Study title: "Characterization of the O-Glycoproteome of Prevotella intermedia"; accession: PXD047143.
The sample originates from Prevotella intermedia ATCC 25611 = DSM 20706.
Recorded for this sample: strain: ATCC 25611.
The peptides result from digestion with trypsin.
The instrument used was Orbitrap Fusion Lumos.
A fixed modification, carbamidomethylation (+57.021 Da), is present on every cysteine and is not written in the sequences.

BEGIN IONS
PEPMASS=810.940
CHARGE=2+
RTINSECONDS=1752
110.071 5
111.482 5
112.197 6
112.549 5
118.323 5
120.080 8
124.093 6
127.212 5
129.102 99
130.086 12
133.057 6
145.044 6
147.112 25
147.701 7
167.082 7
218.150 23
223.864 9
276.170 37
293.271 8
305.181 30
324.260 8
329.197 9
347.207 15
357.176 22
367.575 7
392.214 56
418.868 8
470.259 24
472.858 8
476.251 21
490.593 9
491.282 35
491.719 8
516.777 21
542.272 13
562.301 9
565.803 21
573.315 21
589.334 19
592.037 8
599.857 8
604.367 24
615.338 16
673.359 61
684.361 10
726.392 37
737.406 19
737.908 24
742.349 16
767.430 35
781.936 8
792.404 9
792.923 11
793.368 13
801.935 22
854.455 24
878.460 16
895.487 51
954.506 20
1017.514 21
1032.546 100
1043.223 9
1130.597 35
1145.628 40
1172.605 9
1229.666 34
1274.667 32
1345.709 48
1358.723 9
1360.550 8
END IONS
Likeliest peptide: FKAELHQYIVSSAK
Estimated confidence: confident
Elemental formula: C75H117N19O21 | Bonds covered: 13 of 13 | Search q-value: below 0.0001 | Stretches of unproven order: none
Peak assignments: 110.071 -> imm H, 120.080 -> imm F, 129.102 -> y1-H2O, 130.086 -> y1-NH3, 147.112 -> y1, 218.150 -> y2, 276.170 -> b2, 305.181 -> y3, 329.197 -> b3-H2O, 347.207 -> b3, 392.214 -> y4, 476.251 -> b4, 491.282 -> y5, 516.777 -> y9^2, 542.272 -> internal LHQY, 565.803 -> b9^2, 573.315 -> y10^2, 589.334 -> b5, 604.367 -> y6, 615.338 -> b10^2, 673.359 -> y12^2, 726.392 -> b6, 737.406 -> y13^2, 737.908 -> y13^2 iso1, 767.430 -> y7, 801.935 -> parent-H2O^2, 854.455 -> b7, 878.460 -> y8-NH3, 895.487 -> y8, 1017.514 -> b8, 1032.546 -> y9, 1130.597 -> b9, 1145.628 -> y10, 1229.666 -> b10, 1274.667 -> y11, 1345.709 -> y12